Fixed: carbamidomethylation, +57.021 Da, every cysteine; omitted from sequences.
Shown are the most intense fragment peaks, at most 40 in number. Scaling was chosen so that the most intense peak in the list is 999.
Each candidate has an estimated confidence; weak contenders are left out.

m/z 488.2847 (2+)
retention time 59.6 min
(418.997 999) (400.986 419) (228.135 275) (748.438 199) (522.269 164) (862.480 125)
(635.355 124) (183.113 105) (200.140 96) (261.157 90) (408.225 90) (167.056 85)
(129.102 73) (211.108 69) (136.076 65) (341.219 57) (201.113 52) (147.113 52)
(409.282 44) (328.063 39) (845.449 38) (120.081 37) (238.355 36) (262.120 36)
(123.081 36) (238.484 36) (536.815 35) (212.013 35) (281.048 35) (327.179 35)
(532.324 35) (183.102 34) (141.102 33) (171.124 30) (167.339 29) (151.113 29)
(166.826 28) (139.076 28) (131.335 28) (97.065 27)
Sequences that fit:
1) INLLNFNK, probability 99%
Molecular formula: C45H74N12O12; Mass error: -0.1 ppm; Share of listed intensity explained: 38%; Bond coverage: 7 of 7; Organism: Plasmodium berghei; Observed mass: 974.555 Da; Residues whose order the peaks leave open: none
Peak assignments:
  120.081 imm(F)
  129.102 y1-H2O
  147.113 y1
  200.140 a2
  211.108 b2-NH3
  228.135 b2
  261.157 y2
  341.219 b3
  408.225 y3
  522.269 y4
  635.355 y5
  748.438 y6
  845.449 y7-NH3
  862.480 y7

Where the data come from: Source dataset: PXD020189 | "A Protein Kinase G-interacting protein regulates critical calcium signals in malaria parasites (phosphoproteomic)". Species sampled: Plasmodium berghei ANKA. Sample details: strain: ANKA. The enzyme used for digestion was trypsin. Data acquired on Orbitrap Fusion Lumos.